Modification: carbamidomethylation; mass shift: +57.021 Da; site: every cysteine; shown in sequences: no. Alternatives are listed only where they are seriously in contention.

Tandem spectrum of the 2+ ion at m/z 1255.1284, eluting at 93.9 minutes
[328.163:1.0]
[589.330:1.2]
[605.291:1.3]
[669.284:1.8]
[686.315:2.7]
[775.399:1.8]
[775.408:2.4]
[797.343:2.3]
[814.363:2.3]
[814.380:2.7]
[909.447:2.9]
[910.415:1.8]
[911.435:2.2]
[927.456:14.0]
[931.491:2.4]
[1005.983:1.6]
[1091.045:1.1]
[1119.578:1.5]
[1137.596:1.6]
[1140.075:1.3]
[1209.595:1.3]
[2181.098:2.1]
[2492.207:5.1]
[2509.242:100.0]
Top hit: TEVNNQQIPLYFMGVDALTAER (high, 90%)
Matched intensity: 89%; Stretches of unproven order: T1-E2, V3-Q6, P9-L10, F12-M13, G14-V15, D16-A17, L18-R22
Peak annotations:
- int. VNN, 328.163
- y5, 589.330
- y11++, 605.291
- b6-NH3, 669.284
- b6, 686.315
- y7, 775.399
- b7-NH3, 797.343
- b7, 814.363
- b8-H2O, 909.447
- b8-NH3, 910.415
- b8, 927.456
- y9, 931.491
- b10-H2O, 1119.578
- b10, 1137.596
- y20++, 1140.075
- y11, 1209.595
- precursor, 2509.242

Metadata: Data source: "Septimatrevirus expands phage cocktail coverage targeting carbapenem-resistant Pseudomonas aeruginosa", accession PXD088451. Digestion was done with trypsin. Note that the instrument was timsTOF HT.